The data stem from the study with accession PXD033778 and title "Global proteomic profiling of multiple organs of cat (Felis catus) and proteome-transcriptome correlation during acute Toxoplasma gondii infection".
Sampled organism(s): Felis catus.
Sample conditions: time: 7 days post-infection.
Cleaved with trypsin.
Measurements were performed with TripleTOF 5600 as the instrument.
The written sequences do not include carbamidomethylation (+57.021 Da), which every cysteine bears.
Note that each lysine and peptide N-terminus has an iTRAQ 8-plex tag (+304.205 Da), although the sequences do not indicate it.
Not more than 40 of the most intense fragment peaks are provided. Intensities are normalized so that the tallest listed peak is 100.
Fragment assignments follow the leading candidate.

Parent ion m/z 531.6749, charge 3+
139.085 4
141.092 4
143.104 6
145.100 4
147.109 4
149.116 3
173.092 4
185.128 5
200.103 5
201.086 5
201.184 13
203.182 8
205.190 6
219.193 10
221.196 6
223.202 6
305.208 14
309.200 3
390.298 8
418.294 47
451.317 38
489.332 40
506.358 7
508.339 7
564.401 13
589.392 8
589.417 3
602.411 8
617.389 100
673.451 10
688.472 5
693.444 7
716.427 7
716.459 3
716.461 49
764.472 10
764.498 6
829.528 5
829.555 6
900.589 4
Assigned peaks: 451.317 is y1 | 508.339 is y2 | 418.294 is b1 | 602.411 is b3 | 673.451 is b4 | 589.392 is y3-H2O | 390.298 is a1 | 305.208 is cleaved tag
Proposed sequence: ILAALEAVGK (75%); alternatively none of these (25%)
Observed mass: 1592.003 Da